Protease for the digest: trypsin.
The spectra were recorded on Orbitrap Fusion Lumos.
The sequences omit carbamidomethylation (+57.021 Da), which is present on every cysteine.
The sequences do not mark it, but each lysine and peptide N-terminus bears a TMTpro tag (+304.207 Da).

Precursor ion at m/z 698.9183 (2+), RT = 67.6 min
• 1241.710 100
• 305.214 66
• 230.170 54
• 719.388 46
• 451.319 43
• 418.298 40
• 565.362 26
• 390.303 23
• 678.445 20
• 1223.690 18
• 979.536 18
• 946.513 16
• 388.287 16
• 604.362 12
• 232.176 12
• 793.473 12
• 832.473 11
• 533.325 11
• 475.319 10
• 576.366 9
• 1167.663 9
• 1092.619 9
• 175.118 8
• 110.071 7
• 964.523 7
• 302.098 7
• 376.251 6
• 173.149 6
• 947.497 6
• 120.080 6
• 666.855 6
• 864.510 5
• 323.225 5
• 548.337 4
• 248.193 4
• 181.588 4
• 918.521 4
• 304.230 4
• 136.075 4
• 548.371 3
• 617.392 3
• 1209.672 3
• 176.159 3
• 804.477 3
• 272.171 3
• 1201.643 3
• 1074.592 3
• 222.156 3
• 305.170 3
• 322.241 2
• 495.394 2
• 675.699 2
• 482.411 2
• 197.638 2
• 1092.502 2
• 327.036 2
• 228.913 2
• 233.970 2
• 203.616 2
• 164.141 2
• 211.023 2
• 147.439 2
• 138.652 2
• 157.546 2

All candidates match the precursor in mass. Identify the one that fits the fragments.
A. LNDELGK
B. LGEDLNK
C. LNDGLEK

B
For the b and y ions, the match counts are 4 for A, 11 for B and 4 for C.

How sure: very high
Peaks accounted for: 451.319 [y1] | 565.362 [y2] | 678.445 [y3] | 793.473 [y4] | 979.536 [y6] | 418.298 [b1] | 475.319 [b2] | 604.362 [b3] | 719.388 [b4] | 832.473 [b5] | 946.513 [b6] | 548.337 [y2-17] | 390.303 [a1] | 576.366 [a3] | 804.477 [a5] | 918.521 [a6] | 302.098 [int GED] | 305.214 [whole tag]